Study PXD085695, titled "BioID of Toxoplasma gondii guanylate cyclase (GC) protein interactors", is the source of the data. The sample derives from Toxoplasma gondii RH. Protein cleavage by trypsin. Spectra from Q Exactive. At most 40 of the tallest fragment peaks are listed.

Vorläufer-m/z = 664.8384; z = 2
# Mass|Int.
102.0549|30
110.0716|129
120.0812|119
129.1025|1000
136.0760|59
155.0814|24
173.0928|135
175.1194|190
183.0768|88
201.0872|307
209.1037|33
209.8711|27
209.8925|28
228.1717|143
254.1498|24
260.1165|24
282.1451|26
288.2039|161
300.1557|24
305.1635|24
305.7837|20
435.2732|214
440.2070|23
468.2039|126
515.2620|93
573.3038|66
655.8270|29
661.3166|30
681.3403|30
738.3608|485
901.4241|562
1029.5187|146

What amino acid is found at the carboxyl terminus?
Arginine, R.

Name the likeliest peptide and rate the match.
EAVKYGMDIFR [secure]

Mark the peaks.
y1 (175.1194), y3 (435.2732), y5 (681.3403), y6 (738.3608), y7 (901.4241), y8 (1029.5187), y8++ (515.2620), b2 (201.0872), b3 (300.1557), y2-NH3 (305.1635), b2-H2O (183.0768), b3-H2O (282.1451), b5-H2O (573.3038), a1 (102.0549), a2 (173.0928), p-H2O++ (655.8270), internal-VK (228.1717), imm F (120.0812), imm Y (136.0760)

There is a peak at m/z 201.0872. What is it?
m/z 201.0872 is assigned as b2, that is, the first 2 residues (EA), charge 1+.